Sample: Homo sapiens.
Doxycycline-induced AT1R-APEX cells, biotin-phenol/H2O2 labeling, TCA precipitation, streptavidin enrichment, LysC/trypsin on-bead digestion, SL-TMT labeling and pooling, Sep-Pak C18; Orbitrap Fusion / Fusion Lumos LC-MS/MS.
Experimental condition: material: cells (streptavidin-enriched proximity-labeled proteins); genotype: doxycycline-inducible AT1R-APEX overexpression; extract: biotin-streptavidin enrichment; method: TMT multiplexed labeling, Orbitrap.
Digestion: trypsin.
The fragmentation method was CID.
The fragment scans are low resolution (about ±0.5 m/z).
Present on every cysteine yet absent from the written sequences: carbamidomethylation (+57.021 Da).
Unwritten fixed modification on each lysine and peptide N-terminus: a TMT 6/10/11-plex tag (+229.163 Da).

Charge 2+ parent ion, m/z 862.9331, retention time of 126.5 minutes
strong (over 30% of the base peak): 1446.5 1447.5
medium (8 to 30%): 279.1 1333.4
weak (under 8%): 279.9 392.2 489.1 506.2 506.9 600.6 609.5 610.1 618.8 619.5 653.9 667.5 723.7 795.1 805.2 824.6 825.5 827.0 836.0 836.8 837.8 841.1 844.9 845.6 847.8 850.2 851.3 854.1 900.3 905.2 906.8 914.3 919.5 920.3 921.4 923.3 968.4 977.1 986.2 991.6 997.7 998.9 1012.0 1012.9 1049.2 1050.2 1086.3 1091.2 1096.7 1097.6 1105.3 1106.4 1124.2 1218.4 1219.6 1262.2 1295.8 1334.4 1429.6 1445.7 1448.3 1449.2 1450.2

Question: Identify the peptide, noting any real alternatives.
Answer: FEIGEGENLDLPY
ID confidence: 99%

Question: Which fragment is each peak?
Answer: 279.1 (y2); 392.2 (y3); 506.2 (b2); 805.2 (b5); 1105.3 (b8); 1218.4 (b9); 1333.4 (b10); 1334.4 (b10+i); 1446.5 (b11); 1447.5 (b11+i)